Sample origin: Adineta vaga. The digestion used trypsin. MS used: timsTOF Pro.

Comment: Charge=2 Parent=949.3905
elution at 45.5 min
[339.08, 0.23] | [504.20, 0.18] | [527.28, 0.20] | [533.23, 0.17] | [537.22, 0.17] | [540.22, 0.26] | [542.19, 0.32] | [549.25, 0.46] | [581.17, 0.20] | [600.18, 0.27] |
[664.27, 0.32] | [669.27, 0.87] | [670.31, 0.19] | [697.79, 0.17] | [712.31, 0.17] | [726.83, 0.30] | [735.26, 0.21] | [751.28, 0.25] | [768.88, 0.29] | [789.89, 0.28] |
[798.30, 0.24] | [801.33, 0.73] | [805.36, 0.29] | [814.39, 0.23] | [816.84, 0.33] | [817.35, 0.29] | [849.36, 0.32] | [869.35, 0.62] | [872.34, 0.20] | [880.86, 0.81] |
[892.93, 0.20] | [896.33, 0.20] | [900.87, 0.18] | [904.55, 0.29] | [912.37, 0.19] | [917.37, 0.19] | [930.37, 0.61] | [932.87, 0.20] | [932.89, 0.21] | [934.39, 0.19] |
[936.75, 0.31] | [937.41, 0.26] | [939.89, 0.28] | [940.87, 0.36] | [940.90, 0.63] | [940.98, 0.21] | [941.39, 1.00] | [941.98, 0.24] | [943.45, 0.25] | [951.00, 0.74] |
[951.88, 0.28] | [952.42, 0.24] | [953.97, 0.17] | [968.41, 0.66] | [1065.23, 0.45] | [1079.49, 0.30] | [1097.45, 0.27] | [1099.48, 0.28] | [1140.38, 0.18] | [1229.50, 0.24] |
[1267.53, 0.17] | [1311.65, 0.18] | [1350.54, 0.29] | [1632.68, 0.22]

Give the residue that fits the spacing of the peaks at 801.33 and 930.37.
Gap: 129.04 | Match: glutamate (E) | Residue mass: 129.04

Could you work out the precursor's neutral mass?
The neutral mass is 1896.766 Da, from (m/z − 1.00728) × 2.

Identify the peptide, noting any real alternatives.
1. HESWEEAVEHDMENR (0.99)

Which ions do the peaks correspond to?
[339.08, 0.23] ? | [504.20, 0.18] ? | [527.28, 0.20] ? | [533.23, 0.17] ? | [537.22, 0.17] ? | [540.22, 0.26] b4 | [542.19, 0.32] ? | [549.25, 0.46] y4 | [581.17, 0.20] ? | [600.18, 0.27] ? |
[664.27, 0.32] y5 | [669.27, 0.87] b5 | [670.31, 0.19] ? | [697.79, 0.17] ? | [712.31, 0.17] ? | [726.83, 0.30] ? | [735.26, 0.21] ? | [751.28, 0.25] ? | [768.88, 0.29] ? | [789.89, 0.28] ? |
[798.30, 0.24] b6 | [801.33, 0.73] y6 | [805.36, 0.29] ? | [814.39, 0.23] ? | [816.84, 0.33] ? | [817.35, 0.29] ? | [849.36, 0.32] ? | [869.35, 0.62] b7 | [872.34, 0.20] y14-NH3++ | [880.86, 0.81] y14++ |
[892.93, 0.20] ? | [896.33, 0.20] ? | [900.87, 0.18] ? | [904.55, 0.29] ? | [912.37, 0.19] y7-H2O | [917.37, 0.19] ? | [930.37, 0.61] y7 | [932.87, 0.20] ? | [932.89, 0.21] ? | [934.39, 0.19] ? |
[936.75, 0.31] ? | [937.41, 0.26] ? | [939.89, 0.28] ? | [940.87, 0.36] precursor-NH3++ | [940.90, 0.63] ? | [940.98, 0.21] ? | [941.39, 1.00] ? | [941.98, 0.24] ? | [943.45, 0.25] ? | [951.00, 0.74] ? |
[951.88, 0.28] ? | [952.42, 0.24] ? | [953.97, 0.17] ? | [968.41, 0.66] b8 | [1065.23, 0.45] ? | [1079.49, 0.30] ? | [1097.45, 0.27] b9 | [1099.48, 0.28] ? | [1140.38, 0.18] ? | [1229.50, 0.24] y10 |
[1267.53, 0.17] ? | [1311.65, 0.18] ? | [1350.54, 0.29] ? | [1632.68, 0.22] ?

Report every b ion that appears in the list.
b4, b5, b6, b7, b8 and b9.